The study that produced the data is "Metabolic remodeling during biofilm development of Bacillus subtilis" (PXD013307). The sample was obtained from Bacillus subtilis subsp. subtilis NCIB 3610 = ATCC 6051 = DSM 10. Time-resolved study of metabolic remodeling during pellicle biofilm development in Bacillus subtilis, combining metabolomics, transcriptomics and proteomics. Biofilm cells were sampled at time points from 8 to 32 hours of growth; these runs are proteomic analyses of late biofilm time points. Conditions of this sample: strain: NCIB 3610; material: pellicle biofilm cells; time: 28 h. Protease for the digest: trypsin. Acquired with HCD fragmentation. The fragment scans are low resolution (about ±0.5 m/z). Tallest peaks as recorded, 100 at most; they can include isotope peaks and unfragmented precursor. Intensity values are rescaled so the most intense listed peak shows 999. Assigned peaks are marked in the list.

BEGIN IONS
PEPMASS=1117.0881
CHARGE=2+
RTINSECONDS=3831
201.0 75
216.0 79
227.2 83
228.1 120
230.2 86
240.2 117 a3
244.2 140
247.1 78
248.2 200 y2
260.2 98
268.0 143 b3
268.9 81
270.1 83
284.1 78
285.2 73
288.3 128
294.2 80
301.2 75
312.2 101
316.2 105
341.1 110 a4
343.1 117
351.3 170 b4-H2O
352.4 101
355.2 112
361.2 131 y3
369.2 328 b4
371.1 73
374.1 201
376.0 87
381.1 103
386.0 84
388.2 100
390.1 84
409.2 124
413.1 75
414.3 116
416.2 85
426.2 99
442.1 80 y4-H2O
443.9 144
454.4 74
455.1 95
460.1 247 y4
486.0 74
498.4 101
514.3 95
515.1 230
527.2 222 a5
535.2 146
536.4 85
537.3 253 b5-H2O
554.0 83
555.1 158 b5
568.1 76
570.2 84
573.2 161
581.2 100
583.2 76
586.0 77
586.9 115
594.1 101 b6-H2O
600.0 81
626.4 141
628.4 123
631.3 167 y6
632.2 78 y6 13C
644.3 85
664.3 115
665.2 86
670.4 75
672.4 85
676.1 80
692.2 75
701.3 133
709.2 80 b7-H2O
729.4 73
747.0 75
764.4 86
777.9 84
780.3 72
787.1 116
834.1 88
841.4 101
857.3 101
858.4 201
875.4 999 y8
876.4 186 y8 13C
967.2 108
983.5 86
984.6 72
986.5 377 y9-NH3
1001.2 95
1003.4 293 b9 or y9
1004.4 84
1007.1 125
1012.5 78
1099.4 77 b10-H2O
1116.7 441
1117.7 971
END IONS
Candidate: GPITWGDLYNIQPFGNVLTK [highly likely, 90%]
Calculated monoisotopic mass: 2232.1579 Da | Precursor error: +1.7 ppm | Share of listed intensity explained: 33% | Bond coverage: 8 of 19 | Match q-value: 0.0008 | Source protein: Endonuclease YhcR (yhcR, P54602) | Protein positions: 952-971 | Protein's organism: Bacillus subtilis | Order taken from the database: G1-I3, G6-Q12, P13-F14, G15-N16, T19-K20